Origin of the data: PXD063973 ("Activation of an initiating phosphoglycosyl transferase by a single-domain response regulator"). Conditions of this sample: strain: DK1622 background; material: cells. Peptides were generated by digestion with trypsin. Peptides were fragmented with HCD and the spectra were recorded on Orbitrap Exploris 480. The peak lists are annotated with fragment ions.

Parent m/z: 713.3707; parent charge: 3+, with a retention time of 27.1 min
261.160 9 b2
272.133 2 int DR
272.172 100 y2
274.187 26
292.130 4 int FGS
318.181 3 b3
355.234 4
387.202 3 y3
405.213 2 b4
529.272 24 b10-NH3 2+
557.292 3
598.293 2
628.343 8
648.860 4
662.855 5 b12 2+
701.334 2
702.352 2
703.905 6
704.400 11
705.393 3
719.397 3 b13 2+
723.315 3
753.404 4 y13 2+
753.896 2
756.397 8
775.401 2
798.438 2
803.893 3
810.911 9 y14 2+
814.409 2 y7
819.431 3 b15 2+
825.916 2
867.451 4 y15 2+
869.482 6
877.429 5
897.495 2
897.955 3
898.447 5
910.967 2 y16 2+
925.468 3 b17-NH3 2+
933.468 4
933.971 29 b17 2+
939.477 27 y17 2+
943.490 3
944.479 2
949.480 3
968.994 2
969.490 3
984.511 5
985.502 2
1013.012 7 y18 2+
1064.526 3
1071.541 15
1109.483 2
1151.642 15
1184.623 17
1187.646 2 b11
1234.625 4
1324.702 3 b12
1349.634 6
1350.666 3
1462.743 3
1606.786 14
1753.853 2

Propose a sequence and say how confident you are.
{"LFGSIDAVDRLHLAENDPR": 0.99}
Probable second peptide in the scan: LQLSDLQVPGAER (2+, m/z 713.39): b3 355.234, b5 557.292, y6 628.343, y7 756.397, b7 798.438, y8 869.482, y9 984.511, y10 1071.541, y11 1184.623